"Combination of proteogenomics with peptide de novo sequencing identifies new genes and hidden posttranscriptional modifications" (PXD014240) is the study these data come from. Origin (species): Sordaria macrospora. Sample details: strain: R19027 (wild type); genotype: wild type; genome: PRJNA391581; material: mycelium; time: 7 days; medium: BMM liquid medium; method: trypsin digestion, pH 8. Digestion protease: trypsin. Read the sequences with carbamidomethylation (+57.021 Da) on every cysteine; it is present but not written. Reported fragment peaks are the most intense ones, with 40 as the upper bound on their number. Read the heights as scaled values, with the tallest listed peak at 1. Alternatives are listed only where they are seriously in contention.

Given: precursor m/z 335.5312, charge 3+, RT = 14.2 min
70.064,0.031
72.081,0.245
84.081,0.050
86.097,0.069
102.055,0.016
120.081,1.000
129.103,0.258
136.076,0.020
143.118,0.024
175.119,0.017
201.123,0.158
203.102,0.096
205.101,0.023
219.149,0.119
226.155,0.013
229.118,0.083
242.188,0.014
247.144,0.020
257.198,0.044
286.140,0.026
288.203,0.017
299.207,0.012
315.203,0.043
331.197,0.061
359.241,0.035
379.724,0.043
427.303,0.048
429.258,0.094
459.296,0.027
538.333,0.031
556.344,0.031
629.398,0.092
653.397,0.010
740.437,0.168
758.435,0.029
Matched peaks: y2 +PS = 203.102 | y3 +K = 331.197 | y4 +K = 459.296 | y6 +GL = 629.398 | y6++ = 315.203 | y7 +E = 758.435 | y7++ = 379.724 | y8++ +V = 429.258 | b2 +FV = 247.144 | a2 = 219.149 | int(VE-CO) = 201.123 | int(KP) = 226.155 | int(VE) = 229.118 | int(LK) = 242.188 | int(KK) = 257.198 | int(VEG) = 286.140 | int(GLK) = 299.207 | int(GLKK) = 427.303 | imm P = 70.064 | imm V = 72.081 | imm K-NH3 = 84.081 | imm L/I = 86.097 | imm E = 102.055 | imm F = 120.081
Rank 1: FVEGLKKPS - 0.99
Mods: none | Molecular formula: C47H77N11O13 | Theoretical neutral mass: 1003.5702 Da | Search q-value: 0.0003 | Source protein: Trehalose-6-phosphate synthase (SMACR_06043, A0A8S8ZHB7) | Protein positions: 257-265 | Measured neutral mass: 1003.572 Da | Cleavage: one end was not made by the enzyme